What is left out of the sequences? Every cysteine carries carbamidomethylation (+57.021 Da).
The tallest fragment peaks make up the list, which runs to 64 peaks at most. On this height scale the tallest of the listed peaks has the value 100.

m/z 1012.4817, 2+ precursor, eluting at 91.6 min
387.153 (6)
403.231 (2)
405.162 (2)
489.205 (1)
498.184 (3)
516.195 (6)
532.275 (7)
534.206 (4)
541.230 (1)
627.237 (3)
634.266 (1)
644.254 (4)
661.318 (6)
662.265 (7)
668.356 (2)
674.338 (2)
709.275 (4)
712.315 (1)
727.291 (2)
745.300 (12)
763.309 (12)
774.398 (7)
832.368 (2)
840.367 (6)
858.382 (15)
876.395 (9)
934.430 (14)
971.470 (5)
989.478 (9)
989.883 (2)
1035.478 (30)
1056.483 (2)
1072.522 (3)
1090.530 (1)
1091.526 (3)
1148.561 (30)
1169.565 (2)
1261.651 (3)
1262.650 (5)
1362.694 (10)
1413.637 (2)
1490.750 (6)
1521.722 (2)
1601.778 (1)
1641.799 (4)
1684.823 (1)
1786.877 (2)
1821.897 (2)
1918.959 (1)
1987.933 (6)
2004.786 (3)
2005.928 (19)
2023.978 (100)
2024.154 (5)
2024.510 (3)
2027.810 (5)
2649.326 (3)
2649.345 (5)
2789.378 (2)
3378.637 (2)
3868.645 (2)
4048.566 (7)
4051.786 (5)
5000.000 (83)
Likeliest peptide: DSTTEQTILTCLEELDR, probability 99%
PTMs: only the fixed ones
Elemental formula: C82H138N22O35S
Calculated monoisotopic mass: 2022.9416 Da
Precursor error: +3.6 ppm
Share of listed intensity explained: 43%
Bond coverage: 12 of 16
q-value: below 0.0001
Stretches of unproven order: D1-S2, L15-R17
Assignments: 387.153 = b4-H2O; 403.231 = y3; 405.162 = b4; 516.195 = b5-H2O; 532.275 = y4; 534.206 = b5; 634.266 = a6; 644.254 = b6-H2O; 661.318 = y5; 662.265 = b6; 745.300 = b7-H2O; 763.309 = b7; 774.398 = y6; 858.382 = b8-H2O; 876.395 = b8; 934.430 = y7; 971.470 = b9-H2O; 989.478 = b9; 1035.478 = y8; 1072.522 = b10-H2O; 1090.530 = b10; 1148.561 = y9; 1261.651 = y10; 1262.650 = y10 M+1; 1362.694 = y11; 1490.750 = y12; 1601.778 = y13-H2O; 1821.897 = y15

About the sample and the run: Origin (species): Adineta vaga. The protease here was trypsin. The measurements were made on timsTOF Pro.